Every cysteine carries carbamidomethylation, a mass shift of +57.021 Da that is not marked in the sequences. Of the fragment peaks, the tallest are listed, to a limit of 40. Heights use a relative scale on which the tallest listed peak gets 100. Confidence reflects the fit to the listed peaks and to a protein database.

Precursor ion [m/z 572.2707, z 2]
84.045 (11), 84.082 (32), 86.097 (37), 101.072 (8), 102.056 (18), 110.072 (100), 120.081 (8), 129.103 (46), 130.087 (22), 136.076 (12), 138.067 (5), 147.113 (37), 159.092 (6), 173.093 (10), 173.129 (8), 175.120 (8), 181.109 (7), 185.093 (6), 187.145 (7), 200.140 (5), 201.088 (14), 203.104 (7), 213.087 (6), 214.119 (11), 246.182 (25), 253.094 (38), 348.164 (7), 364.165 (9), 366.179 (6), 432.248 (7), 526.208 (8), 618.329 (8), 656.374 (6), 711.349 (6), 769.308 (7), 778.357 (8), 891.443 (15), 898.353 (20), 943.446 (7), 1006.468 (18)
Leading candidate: HDLCWGEVK (99%)
Molecular formula: C50H74N14O15S
Intensity explained: 76%
Bonds covered: 8 of 8
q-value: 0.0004
Species: Nematostella vectensis
Cleavage: one end was not made by the enzyme
Order not fixed by the main ion series: none
Ions assigned:
84.045 11 Imm-E-H2O
84.082 32 Imm-K-NH3
86.097 37 Imm-L/I
101.072 8 ?
102.056 18 Imm-E
110.072 100 Imm-H
120.081 8 ?
129.103 46 y1-H2O
130.087 22 y1-NH3
136.076 12 ?
138.067 5 ?
147.113 37 y1
159.092 6 Imm-W
173.093 10 ?
173.129 8 ?
175.120 8 ?
181.109 7 ?
185.093 6 ?
187.145 7 ?
200.140 5 ?
201.088 14 ?
203.104 7 ?
213.087 6 ?
214.119 11 ?
246.182 25 y2
253.094 38 b2
348.164 7 b3-H2O
364.165 9 ?
366.179 6 b3
432.248 7 y4
526.208 8 b4
618.329 8 y5
656.374 6 ?
711.349 6 ?
769.308 7 b6
778.357 8 y6
891.443 15 y7
898.353 20 b7
943.446 7 ?
1006.468 18 y8

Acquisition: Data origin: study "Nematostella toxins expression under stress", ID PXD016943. The sample originates from Nematostella vectensis. Experimental condition: material: whole polyps (3 females pooled); strain: North Carolina population; treatment: control (20 °C, normal conditions). The protein sample was treated with trypsin for digestion. Instrument and fragmentation method: Q Exactive, HCD.